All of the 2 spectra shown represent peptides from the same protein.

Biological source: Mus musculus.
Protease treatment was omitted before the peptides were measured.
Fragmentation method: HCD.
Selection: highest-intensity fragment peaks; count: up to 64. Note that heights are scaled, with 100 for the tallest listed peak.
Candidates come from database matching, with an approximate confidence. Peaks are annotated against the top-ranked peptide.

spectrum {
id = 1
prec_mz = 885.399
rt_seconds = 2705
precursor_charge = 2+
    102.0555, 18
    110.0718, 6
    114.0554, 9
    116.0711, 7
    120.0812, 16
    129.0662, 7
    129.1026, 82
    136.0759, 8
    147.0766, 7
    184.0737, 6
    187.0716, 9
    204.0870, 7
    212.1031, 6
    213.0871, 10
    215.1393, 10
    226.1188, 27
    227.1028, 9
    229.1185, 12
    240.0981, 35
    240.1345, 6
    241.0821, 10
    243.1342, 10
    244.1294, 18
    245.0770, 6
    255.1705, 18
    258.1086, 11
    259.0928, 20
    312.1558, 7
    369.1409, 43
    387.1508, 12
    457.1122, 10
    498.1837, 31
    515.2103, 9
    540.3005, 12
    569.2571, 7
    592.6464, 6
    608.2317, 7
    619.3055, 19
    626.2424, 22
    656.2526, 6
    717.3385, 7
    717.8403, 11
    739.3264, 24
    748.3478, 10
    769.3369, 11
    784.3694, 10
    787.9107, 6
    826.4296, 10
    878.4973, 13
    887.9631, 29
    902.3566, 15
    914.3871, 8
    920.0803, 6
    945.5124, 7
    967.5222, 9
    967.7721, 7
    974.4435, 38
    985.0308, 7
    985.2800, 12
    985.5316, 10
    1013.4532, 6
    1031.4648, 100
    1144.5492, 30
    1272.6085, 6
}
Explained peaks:
* 619.3055 = y5
* 748.3478 = y6 +E
* 974.4435 = y8 +PE
* 1031.4648 = y9 +G
* 1144.5492 = y10 +L
* 1272.6085 = y11 +Q
* 240.0981 = b2 +[Gln->pyro-Glu]-QQ
* 369.1409 = b3 +E
* 498.1837 = b4 +E
* 626.2424 = b5 +Q
* 739.3264 = b6 +L
* 229.1185 = y2-H2O
* 1013.4532 = y9-H2O
* 608.2317 = b5-H2O
* 212.1031 = a2
* 387.1508 = int(QEE)
* 515.2103 = int(QEEQ)
* 102.0555 = imm. E
Interpretation: [Gln->pyro-Glu]-QQEEQLGPEESREEV
Conf.: almost certain

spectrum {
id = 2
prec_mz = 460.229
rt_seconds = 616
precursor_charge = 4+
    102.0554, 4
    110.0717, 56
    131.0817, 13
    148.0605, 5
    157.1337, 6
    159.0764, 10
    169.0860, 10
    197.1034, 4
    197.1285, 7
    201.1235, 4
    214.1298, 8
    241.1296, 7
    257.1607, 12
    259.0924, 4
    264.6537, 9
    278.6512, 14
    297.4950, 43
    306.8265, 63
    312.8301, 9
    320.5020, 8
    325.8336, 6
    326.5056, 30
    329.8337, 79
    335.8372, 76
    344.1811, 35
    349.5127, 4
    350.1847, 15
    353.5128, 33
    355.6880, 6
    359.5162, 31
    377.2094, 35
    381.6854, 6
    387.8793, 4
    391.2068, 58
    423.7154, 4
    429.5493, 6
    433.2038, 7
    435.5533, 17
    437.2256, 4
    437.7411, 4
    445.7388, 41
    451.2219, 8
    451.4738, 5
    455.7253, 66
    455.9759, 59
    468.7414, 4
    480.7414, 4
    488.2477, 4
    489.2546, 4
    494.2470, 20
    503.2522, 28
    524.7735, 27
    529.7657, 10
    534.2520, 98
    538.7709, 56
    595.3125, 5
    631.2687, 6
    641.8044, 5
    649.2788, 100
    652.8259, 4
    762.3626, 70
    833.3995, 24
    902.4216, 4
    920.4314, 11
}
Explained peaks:
* 148.0605 = y1 +E
* 433.2038 = y3 +RE
* 534.2520 = y4 +T
* 649.2788 = y5 +D
* 762.3626 = y6 +L
* 381.6854 = y6²⁺
* 833.3995 = y7 +A
* 920.4314 = y8 +S
* 641.8044 = y12²⁺
* 214.1298 = b2 +GR
* 278.6512 = b5²⁺ +GRE
* 355.6880 = b7²⁺ +PG
* 391.2068 = b8²⁺ +A
* 306.8265 = b9³⁺ +H
* 503.2522 = b10²⁺ +S
* 335.8372 = b10³⁺
* 538.7709 = b11²⁺ +A
* 359.5162 = b11³⁺
* 595.3125 = b12²⁺ +L
* 652.8259 = b13²⁺ +D
* 435.5533 = b13³⁺
* 259.0924 = y2-H2O
* 631.2687 = y5-H2O
* 902.4216 = y8-H2O
* 197.1034 = b2-NH3
* 451.2219 = b9-NH3²⁺
* 494.2470 = b10-H2O²⁺
* 529.7657 = b11-H2O²⁺
* 455.7253 = prec-H2O⁴⁺
* 455.9759 = prec-NH3⁴⁺
* 131.0817 = int(SA-CO)
* 159.0764 = int(SA)
* 102.0554 = imm. E
* 110.0717 = imm. H
Interpretation: GRGREPGAHSALDTREE
Conf.: almost certain

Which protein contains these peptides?
Secretogranin-1 (Chgb, P16014).

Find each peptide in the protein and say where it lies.
GRGREPGAHSALDTREE (419-435), QQEEQLGPEESREEV (483-497).

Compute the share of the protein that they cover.
Out of 677 residues, 32; that is 5%.